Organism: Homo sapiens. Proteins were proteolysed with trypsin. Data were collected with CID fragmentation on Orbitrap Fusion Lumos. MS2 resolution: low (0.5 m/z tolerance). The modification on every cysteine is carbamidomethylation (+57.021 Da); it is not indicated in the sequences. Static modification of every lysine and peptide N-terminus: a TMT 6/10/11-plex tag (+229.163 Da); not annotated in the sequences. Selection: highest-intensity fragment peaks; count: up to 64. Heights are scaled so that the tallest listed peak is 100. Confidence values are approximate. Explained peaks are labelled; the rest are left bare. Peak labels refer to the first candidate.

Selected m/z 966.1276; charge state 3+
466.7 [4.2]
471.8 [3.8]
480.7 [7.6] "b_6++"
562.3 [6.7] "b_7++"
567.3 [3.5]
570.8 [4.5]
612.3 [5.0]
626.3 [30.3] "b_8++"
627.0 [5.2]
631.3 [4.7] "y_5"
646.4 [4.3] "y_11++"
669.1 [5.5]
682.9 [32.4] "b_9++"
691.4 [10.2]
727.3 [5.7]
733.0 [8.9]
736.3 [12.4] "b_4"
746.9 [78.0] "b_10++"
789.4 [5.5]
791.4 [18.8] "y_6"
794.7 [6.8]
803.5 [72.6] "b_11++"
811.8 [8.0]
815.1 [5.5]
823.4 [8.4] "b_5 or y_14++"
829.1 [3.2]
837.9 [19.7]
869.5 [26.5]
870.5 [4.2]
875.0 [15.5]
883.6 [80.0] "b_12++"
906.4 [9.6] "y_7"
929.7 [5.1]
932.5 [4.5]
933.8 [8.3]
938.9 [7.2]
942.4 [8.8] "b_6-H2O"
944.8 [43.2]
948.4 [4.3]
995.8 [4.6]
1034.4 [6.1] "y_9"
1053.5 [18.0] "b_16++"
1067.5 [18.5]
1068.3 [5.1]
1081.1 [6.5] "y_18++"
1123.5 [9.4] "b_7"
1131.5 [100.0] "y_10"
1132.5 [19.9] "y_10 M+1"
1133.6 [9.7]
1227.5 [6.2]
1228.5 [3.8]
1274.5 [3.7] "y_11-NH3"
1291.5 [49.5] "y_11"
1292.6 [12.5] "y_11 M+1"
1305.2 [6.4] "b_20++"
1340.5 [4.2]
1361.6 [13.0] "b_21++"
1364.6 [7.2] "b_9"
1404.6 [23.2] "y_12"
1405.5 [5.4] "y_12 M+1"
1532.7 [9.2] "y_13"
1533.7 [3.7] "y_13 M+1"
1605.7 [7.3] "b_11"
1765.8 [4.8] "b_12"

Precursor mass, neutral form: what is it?
In daltons, 2895.361, from (m/z − 1.00728) × 3.

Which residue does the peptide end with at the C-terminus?
R, that is, arginine.

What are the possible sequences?
DYVESHYQLQLCPGADCPM(+15.99)VIR
Conf.: high, 99%
Close rivals: none close

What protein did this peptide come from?
E3 ubiquitin-protein ligase ARIH2 (ARIH2, O95376), residues 217 to 238.

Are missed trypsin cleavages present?
No missed sites.